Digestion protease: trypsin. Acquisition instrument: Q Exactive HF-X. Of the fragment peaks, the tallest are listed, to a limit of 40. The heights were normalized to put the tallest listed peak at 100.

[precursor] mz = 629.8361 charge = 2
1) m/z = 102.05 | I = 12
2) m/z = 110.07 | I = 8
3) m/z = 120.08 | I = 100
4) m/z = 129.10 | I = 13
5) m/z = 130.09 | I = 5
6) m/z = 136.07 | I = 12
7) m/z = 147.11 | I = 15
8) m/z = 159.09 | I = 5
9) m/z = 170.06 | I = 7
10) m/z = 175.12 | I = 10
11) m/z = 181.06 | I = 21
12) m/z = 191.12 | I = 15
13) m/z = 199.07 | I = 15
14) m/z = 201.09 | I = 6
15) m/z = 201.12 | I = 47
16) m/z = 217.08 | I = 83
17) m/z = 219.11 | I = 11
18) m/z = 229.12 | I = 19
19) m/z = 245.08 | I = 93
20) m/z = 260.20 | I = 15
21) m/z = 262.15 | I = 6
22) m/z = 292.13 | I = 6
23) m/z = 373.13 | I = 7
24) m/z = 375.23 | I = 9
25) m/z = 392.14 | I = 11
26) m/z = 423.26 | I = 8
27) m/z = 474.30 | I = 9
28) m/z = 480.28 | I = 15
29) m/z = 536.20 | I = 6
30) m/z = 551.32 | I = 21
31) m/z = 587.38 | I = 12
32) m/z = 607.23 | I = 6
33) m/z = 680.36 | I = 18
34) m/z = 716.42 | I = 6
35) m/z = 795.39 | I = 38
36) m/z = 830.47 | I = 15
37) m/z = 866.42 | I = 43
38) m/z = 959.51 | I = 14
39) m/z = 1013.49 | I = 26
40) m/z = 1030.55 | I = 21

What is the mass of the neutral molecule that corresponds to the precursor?
1257.658 Da, found by subtracting 1.00728 from the m/z and multiplying the difference by 2.

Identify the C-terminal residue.
It is arginine (R).

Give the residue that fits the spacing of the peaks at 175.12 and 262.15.
gap=87.03; residue=serine (S); residue mass=87.03

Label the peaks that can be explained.
E immonium at 102.05, y1 at 175.12, a2 at 201.12, b2 at 229.12, y2 at 262.15, internal ENE at 373.13, y3 at 375.23, y4 at 474.30, y5 at 587.38, y6 at 716.42, y7 at 830.47, b8-H2O at 866.42, y8 at 959.51, y9 at 1030.55

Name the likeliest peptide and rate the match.
1) DIAENELVLSR, 99%
Likely also present: DEFADEAGYLK, charge 2, m/z 629.28; its peaks: y1 at 147.11, b2 at 245.08, y2 at 260.20, b3 at 392.14, y3 at 423.26, y4 at 480.28, y5 at 551.32, y6 at 680.36, y7 at 795.39, y9 at 1013.49